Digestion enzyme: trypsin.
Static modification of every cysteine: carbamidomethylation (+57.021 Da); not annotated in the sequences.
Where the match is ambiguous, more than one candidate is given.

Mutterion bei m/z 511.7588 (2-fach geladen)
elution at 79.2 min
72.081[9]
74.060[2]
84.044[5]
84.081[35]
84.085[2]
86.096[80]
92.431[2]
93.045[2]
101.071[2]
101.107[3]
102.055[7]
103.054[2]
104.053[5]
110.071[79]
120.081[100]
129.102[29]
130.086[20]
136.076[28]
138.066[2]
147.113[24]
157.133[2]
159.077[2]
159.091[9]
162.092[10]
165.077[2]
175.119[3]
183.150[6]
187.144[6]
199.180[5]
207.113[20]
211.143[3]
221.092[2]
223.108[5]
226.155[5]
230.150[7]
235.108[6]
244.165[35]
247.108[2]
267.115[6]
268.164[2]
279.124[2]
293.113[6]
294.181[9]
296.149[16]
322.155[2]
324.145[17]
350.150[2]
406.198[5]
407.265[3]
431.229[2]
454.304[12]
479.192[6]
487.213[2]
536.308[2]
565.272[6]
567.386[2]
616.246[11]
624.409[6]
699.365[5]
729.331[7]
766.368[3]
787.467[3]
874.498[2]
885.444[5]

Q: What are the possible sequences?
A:
- HWYELFK: firm, 99%

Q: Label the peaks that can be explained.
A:
147.113 → y1
294.181 → y2
407.265 → y3
536.308 → y4
699.365 → y5
885.444 → y6
324.145 → b2
487.213 → b3
616.246 → b4
729.331 → b5
129.102 → y1-18
130.086 → y1-17
296.149 → a2
293.113 → int. YE
322.155 → int. WY-28
350.150 → int. WY
406.198 → int. YEL
479.192 → int. WYE
84.044 → imm. E-18
84.081 → imm. K-17
86.096 → imm. L/I
101.107 → imm. K
102.055 → imm. E
110.071 → imm. H
120.081 → imm. F
136.076 → imm. Y
159.091 → imm. W
Looks chimeric with: FSYGIPIPK, charge 2, m/z 511.29; its peaks: b2 235.108, y2 244.165, y4 454.304, y5 567.386, y6 624.409, y7 787.467, y8 874.498